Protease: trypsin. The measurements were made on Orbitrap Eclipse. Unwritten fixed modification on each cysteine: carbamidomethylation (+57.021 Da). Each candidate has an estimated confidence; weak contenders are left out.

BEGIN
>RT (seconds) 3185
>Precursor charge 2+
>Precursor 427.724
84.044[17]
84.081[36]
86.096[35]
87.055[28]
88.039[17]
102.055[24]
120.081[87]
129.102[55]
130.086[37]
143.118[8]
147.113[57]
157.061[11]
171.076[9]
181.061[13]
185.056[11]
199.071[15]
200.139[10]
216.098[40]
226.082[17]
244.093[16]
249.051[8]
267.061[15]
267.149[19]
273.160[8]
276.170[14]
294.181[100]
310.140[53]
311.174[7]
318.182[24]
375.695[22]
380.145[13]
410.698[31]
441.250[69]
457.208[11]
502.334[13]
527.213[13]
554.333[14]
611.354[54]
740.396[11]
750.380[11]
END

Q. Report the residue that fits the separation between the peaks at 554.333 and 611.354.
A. Here the gap is 57.021, a match for glycine (G) with its residue mass of 57.021.

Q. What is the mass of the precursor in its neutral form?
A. That works out to 853.433 Da: (m/z − 1.00728) × 2.

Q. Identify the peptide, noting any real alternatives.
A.
- NEGLFFK 99%

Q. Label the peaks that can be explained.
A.
mz,ion
84.044,E-H2O immonium
84.081,K-NH3 immonium
86.096,L/I immonium
87.055,a1
102.055,E immonium
120.081,F immonium
129.102,y1-H2O
130.086,y1-NH3
147.113,y1
216.098,a2
226.082,b2-H2O
244.093,b2
276.170,y2-H2O
294.181,y2
318.182,internal-GLF
441.250,y3
554.333,y4
611.354,y5
740.396,y6

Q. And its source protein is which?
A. Transmembrane protein (KIW84_076746, A0A9D4VZ21, Pisum sativum), residues 167 to 173; number of other genes with the same peptide: 1.

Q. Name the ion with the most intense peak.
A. m/z 294.181: y2, the last 2 residues (FK), charge 1+.

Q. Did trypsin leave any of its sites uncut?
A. No site was missed.